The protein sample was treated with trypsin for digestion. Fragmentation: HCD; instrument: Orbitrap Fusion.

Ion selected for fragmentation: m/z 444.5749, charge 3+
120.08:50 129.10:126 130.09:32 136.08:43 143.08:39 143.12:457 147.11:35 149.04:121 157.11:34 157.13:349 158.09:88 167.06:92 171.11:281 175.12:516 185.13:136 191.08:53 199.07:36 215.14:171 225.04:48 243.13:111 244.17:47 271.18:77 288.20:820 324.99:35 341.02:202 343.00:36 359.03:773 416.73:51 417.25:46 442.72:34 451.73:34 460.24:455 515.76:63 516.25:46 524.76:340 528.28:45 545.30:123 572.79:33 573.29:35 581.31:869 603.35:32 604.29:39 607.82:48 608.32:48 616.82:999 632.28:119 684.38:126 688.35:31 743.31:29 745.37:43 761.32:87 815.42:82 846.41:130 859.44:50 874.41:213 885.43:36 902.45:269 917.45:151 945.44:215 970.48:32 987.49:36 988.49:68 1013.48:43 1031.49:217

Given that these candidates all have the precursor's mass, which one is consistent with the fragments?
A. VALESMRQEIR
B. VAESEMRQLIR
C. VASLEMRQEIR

A
Match counts for b and y ions: 10 for A, 5 for B and 8 for C.

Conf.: secure, 99%
Assigned peaks:
| m/z | ion |
|---|---|
| 175.12 | y1+ |
| 288.20 | y2+ |
| 417.25 | y3+ |
| 545.30 | y4+ |
| 416.73 | y6++ |
| 460.24 | y7++ |
| 524.76 | y8++ |
| 581.31 | y9++ |
| 616.82 | y10++ |
| 171.11 | b2+ |
| 157.11 | y1-H2O+ |
| 158.09 | y1-NH3+ |
| 271.18 | y2-NH3+ |
| 528.28 | y4-NH3+ |
| 684.38 | y5-NH3+ |
| 815.42 | y6-NH3+ |
| 902.45 | y7-NH3+ |
| 451.73 | y7-NH3++ |
| 1031.49 | y8-NH3+ |
| 515.76 | y8-H2O++ |
| 516.25 | y8-NH3++ |
| 572.79 | y9-NH3++ |
| 607.82 | y10-H2O++ |
| 608.32 | y10-NH3++ |
| 143.12 | a2+ |
| 157.13 | int AL-CO |
| 185.13 | int AL |
| 215.14 | int LE-CO |
| 243.13 | int LE |
| 573.29 | y9-NH3++ M+1 |